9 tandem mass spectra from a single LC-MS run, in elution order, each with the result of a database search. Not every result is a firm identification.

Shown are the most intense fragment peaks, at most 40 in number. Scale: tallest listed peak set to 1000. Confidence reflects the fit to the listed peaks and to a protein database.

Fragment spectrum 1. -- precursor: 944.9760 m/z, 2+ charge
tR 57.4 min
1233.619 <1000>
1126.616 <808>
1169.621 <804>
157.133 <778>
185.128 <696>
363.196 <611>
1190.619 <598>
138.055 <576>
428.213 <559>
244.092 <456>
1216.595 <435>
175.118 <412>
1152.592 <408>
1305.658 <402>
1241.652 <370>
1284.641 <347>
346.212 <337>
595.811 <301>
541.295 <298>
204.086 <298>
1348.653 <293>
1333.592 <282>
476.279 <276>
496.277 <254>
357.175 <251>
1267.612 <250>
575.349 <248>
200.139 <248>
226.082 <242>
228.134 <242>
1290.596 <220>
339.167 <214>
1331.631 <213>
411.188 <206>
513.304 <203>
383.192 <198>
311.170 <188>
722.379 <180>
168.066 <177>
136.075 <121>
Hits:
  ALENIDPENK(+43.01)M(+15.99)VLSTR - 85%
PTMs: carbamylation on K10 and oxidation on M11; Formula: C78H133N23O29S; Precursor error: +0.8 ppm; Bond coverage: 9 of 15; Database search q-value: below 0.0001; From protein: Arginine kinase (DPMN_045310, A0A9D4I1A3); Location: 515-530; Order not fixed by the main ion series: A1-L2, E3-N4, P7-K10, S14-T15
Peak labels: 175.118 (y1 +R); 363.196 (y3 +ST); 476.279 (y4 +L); 575.349 (y5 +V); 722.379 (y6 +M(+15.99)); 1233.619 (y10); 1348.653 (y11 +D); 185.128 (b2 +AL); 428.213 (b4 +EN); 541.295 (b5 +I); 1169.621 (y10-CH4SO); 1216.595 (y10-NH3); 1284.641 (y11-CH4SO); 1331.631 (y11-NH3); 411.188 (b4-NH3); 157.133 (a2); 513.304 (a5); 200.139 (int NI-CO); 226.082 (int EN-H2O); 228.134 (int NI); 244.092 (int EN); 339.167 (int LEN-H2O); 357.175 (int LEN)

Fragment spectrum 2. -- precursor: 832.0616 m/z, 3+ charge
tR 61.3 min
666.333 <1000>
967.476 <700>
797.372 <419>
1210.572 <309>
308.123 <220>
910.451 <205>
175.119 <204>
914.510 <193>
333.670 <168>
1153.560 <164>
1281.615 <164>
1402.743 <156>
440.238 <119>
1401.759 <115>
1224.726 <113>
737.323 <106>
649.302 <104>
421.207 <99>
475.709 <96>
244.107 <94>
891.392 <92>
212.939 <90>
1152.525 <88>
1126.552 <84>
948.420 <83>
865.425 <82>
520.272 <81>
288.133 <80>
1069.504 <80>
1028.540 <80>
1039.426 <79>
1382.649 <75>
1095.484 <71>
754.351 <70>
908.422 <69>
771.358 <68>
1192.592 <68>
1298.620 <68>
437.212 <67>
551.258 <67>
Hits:
  GLEHNDAK(+43.01)GFTAGWGLMPEQHR - 90%
PTMs: carbamylation on K8; Formula: C108H160N34O33S; Precursor error: +0.9 ppm; Bond coverage: 14 of 21; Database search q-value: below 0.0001; From protein: C3/C5 convertase (DPMN_149684, A0A9D4J5J2); Location: 543-564; Order not fixed by the main ion series: G1-H4, D6-A7, G9-F10, P18-E19, Q20-H21
Peak labels: 175.119 (y1 +R); 440.238 (y3 +QH); 666.333 (y5 +PE); 333.670 (y5^2); 797.372 (y6 +M); 910.451 (y7 +L); 967.476 (y8 +G); 1153.560 (y9 +W); 1210.572 (y10 +G); 1281.615 (y11 +A); 1382.649 (y12 +T); 437.212 (b4); 551.258 (b5 +N); 737.323 (b7 +DA); 908.422 (b8 +K(+43.01)); 649.302 (y5-NH3); 891.392 (b8-NH3); 948.420 (b9-NH3); 1095.484 (b10-NH3); 244.107 (int GW)

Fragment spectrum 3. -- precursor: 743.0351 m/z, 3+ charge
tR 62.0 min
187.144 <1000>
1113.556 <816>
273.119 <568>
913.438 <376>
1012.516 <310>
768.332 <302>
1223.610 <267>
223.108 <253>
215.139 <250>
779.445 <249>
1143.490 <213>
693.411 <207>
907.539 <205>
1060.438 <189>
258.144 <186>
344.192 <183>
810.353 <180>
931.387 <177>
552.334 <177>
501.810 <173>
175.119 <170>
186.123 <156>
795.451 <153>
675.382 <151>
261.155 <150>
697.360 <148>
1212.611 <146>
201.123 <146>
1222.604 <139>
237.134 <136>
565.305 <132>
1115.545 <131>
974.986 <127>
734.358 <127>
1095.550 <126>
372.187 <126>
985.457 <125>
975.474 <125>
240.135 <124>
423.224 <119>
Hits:
  TLPK(+27.99)PVDKLM(+15.99)EYAC(+57.02)NFEK - 25%
  TLPKPVDK(+27.99)LM(+15.99)EYAC(+57.02)NFEK - 15%
The peaks do not settle the modification site.
Peak labels for the leading candidate: 423.224 (y3 +FEK); 768.332 (y6 +AC(+57.02)N); 931.387 (y7 +Y); 1060.438 (y8 +E); 215.139 (b2 +TL); 258.144 (y2-H2O); 187.144 (a2)

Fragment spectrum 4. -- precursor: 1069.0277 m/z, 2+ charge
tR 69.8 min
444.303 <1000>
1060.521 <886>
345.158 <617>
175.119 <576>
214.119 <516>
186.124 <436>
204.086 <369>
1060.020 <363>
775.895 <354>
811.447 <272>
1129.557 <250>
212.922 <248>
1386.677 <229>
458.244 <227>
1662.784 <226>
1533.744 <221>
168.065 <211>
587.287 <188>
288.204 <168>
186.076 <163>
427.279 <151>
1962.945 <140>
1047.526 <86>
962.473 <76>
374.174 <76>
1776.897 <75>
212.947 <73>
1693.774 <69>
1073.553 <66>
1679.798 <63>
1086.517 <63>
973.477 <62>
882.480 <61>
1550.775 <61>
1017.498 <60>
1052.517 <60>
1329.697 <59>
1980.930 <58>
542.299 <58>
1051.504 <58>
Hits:
  NVMIEFGSLSC(+57.02)APTADLRR - 90%
PTMs: carbamidomethylation on C11; Formula: C90H149N27O29S2; Precursor error: -2.2 ppm; Bond coverage: 6 of 18; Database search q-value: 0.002; From protein: Uncharacterized protein (DPMN_121836, A0A9D4GNJ1); Location: 237-255; Order not fixed by the main ion series: N1-V2, F6-D16, L17-R18
Peak labels: 175.119 (y1 +R); 444.303 (y3 +LR); 1550.775 (y14); 775.895 (y14^2); 962.473 (y17^2 +MIE); 214.119 (b2 +NV); 345.158 (b3 +M); 458.244 (b4 +I); 587.287 (b5 +E); 1693.774 (b16); 1962.945 (b18 +LR); 427.279 (y3-NH3); 542.299 (y4-NH3); 811.447 (y7-NH3); 882.480 (y8-NH3); 1386.677 (y13-NH3); 1533.744 (y14-NH3); 1662.784 (y15-NH3); 973.477 (b9-H2O); 186.124 (a2); 1060.020 (prec-H2O^2); 1060.521 (prec-NH3^2); 374.174 (int MIE)

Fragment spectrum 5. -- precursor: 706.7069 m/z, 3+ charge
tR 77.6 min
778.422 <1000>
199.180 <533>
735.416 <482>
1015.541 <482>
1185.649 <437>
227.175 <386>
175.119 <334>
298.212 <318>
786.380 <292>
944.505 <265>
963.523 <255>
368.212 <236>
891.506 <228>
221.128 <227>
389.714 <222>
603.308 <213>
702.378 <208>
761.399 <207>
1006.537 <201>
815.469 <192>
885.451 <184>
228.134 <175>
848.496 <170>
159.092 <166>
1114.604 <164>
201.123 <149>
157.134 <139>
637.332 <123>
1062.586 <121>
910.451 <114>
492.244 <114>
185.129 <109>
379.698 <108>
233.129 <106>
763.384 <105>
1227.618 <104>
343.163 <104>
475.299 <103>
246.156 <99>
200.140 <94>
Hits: no confident match

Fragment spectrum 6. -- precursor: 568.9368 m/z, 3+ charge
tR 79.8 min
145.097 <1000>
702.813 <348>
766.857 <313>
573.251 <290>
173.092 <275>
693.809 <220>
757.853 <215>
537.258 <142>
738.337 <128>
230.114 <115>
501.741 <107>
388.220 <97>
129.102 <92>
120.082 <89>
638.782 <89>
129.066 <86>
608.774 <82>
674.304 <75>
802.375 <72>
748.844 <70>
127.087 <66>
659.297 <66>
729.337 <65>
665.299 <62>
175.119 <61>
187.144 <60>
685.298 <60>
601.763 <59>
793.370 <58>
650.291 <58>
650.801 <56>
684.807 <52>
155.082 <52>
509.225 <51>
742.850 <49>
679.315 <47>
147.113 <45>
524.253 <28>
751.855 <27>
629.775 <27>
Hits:
  TAGAGSGFLAAFIDGPSK, carrying a calcium ion in place of two protons (+37.947 Da) at an undetermined site - 40%
Peak labels: 147.113 (y1 +K); 388.220 (y4 +GPS); 674.304 (y13^2); 702.813 (y14^2 +G); 738.337 (y15^2 +A); 766.857 (y16^2 +G); 802.375 (y17^2 +A); 173.092 (b2 +TA); 230.114 (b3 +G); 129.102 (y1-H2O); 665.299 (y13-H2O^2); 693.809 (y14-H2O^2); 729.337 (y15-H2O^2); 757.853 (y16-H2O^2); 793.370 (y17-H2O^2); 155.082 (b2-H2O); 145.097 (a2); 129.066 (int AG); 120.082 (immonium F)

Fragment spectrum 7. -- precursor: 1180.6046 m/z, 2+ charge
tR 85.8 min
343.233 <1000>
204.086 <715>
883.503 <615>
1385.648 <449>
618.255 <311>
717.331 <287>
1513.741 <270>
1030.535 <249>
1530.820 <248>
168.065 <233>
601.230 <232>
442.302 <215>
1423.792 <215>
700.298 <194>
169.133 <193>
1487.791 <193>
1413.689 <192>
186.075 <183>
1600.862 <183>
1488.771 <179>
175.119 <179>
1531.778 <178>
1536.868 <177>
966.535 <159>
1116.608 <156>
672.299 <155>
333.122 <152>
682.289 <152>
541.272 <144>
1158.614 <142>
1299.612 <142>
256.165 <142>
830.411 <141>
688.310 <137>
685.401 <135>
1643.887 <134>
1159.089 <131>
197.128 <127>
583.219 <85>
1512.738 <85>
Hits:
  DGISNMVISEIK(+43.01)M(+15.99)PTGWVPVK - 35%
Peak labels: 343.233 (y3 +PVK); 442.302 (y4 +V); 685.401 (y6 +GW); 883.503 (y8 +PT); 1030.535 (y9 +M(+15.99)); 1530.820 (y13); 1643.887 (y14 +I); 618.255 (b6); 717.331 (b7 +V); 830.411 (b8 +I); 966.535 (y9-CH4SO); 601.230 (b6-NH3); 700.298 (b7-NH3); 169.133 (int VP-CO); 197.128 (int VP); 333.122 (int SNM)

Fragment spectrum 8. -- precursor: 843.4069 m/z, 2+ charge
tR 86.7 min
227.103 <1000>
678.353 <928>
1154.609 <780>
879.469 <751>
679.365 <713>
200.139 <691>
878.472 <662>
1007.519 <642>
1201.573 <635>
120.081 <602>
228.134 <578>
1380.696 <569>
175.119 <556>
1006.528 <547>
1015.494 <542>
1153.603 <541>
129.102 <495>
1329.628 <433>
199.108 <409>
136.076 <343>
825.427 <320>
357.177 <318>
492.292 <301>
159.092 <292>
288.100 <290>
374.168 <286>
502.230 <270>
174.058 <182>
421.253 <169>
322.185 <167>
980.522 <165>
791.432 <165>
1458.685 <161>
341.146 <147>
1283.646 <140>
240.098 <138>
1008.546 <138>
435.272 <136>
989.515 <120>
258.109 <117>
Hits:
  NLEQWW(+3.99)NEFIFR - 90%
PTMs: oxidation to kynurenine on W6; Formula: C80H108N20O21; Precursor error: -0.3 ppm; Bond coverage: 8 of 11; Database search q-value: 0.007; From protein: EF-hand domain-containing protein (DPMN_065613, A0A9D3YSH6); Location: 54-65; Order not fixed by the main ion series: N1-L2, N7-F9
Peak labels: 175.119 (y1 +R); 322.185 (y2 +F); 435.272 (y3 +I); 825.427 (y6 +NEF); 1015.494 (y7 +W(+3.99)); 1201.573 (y8 +W); 1329.628 (y9 +Q); 1458.685 (y10 +E); 228.134 (b2 +NL); 357.177 (b3 +E); 200.139 (a2); 120.081 (immonium F); 159.092 (immonium W)

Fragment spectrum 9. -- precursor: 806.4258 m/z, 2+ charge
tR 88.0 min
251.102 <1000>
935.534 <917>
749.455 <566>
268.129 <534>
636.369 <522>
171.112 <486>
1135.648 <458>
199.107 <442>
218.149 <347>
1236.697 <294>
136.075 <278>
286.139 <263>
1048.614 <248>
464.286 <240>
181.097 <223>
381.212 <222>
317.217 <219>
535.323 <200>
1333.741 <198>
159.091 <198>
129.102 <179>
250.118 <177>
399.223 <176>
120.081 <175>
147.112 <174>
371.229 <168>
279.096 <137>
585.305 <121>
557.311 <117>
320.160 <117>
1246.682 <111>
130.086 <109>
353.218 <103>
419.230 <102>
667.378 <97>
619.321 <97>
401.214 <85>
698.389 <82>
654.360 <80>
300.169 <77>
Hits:
  N(+0.98)YPTSLWLTAFVAK - 95%
PTMs: deamidation on N1; Formula: C78H114N16O21; Precursor error: +1.6 ppm; Bond coverage: 12 of 13; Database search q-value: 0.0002; From protein: Uncharacterized protein (DPMN_187128, A0A9D4DMR7); Location: 302-315; Order not fixed by the main ion series: N1-Y2
Peak labels: 147.112 (y1 +K); 218.149 (y2 +A); 317.217 (y3 +V); 464.286 (y4 +F); 535.323 (y5 +A); 636.369 (y6 +T); 749.455 (y7 +L); 935.534 (y8 +W); 1048.614 (y9 +L); 1135.648 (y10 +S); 1236.697 (y11 +T); 1333.741 (y12 +P); 667.378 (y12^2); 279.096 (b2 +N(+0.98)Y); 129.102 (y1-H2O); 130.086 (y1-NH3); 251.102 (a2); 171.112 (int VA); 181.097 (int PT-H2O); 199.107 (int PT); 268.129 (int PTS-H2O); 286.139 (int PTS); 300.169 (int LW); 320.160 (int TAF); 399.223 (int PTSL); 401.214 (int WLT); 419.230 (int TAFV); 585.305 (int PTSLW); 698.389 (int PTSLWL); 120.081 (immonium F); 136.075 (immonium Y); 159.091 (immonium W)

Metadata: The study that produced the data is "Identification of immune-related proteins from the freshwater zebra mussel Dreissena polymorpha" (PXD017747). Source species: Dreissena polymorpha. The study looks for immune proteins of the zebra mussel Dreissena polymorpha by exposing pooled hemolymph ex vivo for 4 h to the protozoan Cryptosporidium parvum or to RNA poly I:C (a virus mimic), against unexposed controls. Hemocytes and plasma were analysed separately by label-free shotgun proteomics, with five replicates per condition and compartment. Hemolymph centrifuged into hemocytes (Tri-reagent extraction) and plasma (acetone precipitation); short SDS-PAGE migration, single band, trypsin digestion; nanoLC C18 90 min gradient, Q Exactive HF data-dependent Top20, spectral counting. Enzyme: trypsin. Instrument = Q Exactive HF.